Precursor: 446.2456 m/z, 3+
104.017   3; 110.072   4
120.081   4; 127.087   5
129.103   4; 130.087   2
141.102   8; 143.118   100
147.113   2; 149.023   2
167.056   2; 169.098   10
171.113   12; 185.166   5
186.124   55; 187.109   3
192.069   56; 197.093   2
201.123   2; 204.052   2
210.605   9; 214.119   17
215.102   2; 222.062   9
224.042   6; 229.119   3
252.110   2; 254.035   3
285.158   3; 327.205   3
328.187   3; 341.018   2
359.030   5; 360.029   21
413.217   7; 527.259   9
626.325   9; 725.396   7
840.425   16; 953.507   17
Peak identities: 147.11 y1 | 413.22 y3 | 527.26 y4 | 626.33 y5 | 725.40 y6 | 840.43 y7 | 953.51 y8 | 171.11 b2 | 285.16 b3 | 129.10 y1-18 | 130.09 y1-17 | 143.12 a2 | 186.12 int. NV-28 | 187.11 int. DV-28 | 201.12 int. LD-28 | 214.12 int. NV | 215.10 int. DV | 229.12 int. LD | 252.11 int. NH | 327.21 int. INV | 328.19 int. VLD | 110.07 immonium H
Proposed sequence: GINVLDVVNHEK
Match probability: 99%
Mods: none; Formula: C58H97N17O19; Calculated mass: 1335.7147 Da; Intensity explained: 64%; Cleavages seen: 9 of 11; Protein: Large ribosomal subunit protein uL4 (rplD, P42921); Protein's organism: Bacillus subtilis; Precursor neutral mass: 1335.715 Da; Specificity: one end was not made by the enzyme

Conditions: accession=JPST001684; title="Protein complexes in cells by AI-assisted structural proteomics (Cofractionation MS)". Species: Bacillus subtilis subsp. subtilis str. 168. Conditions of this sample: strain: 168. Digestion: trypsin. The peptides were measured on Q Exactive.